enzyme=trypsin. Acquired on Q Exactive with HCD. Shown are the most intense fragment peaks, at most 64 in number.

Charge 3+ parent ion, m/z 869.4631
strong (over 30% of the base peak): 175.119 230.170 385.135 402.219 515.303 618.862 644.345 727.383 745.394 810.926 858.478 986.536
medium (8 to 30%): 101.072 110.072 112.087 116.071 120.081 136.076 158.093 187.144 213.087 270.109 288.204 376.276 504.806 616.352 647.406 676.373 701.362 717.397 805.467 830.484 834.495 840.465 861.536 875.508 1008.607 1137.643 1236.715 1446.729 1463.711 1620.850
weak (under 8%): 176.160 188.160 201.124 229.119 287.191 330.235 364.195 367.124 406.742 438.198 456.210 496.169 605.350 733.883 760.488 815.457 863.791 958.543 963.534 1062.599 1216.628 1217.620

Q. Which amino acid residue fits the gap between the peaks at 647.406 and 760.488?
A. The distance between the peaks is 113.082, which fits the residue mass of leucine or isoleucine (L/I), 113.084.

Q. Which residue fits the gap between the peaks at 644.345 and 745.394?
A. Here the gap is 101.049, a match for threonine (T) with its residue mass of 101.048.

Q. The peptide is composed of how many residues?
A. It has 19 residues.

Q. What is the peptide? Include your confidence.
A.
1. [+229.1629]-GDLETLQPGDDVEFTIK[+229.1629]DR: very strong

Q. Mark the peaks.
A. 101.072 Imm-Q; 112.087 Imm-R-NH3; 120.081 Imm-F; 158.093 y(1)-NH3; 175.119 y(1); 201.124 int. DL-CO; 229.119 int. DL; 230.170 cleaved tag; 270.109 int. PGD; 287.191 b(1); 385.135 int. PGDD; 402.219 b(2); 504.806 y(6)²⁺; 515.303 b(3); 616.352 a(4); 618.862 y(8)²⁺; 644.345 b(4); 647.406 y(3); 676.373 y(9)²⁺; 717.397 a(5); 727.383 b(5)-H2O; 733.883 y(10)²⁺; 745.394 b(5); 760.488 y(4); 810.926 y(12)²⁺; 830.484 a(6); 840.465 b(6)-H2O; 858.478 b(6); 861.536 y(5); 863.791 parent-NH3³⁺; 958.543 a(7); 986.536 b(7); 1008.607 y(6); 1137.643 y(7); 1216.628 b(18)²⁺; 1236.715 y(8); 1620.850 y(12)

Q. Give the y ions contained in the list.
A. y1, y3, y4, y5, y6, y7, y8, y9, y10 and y12.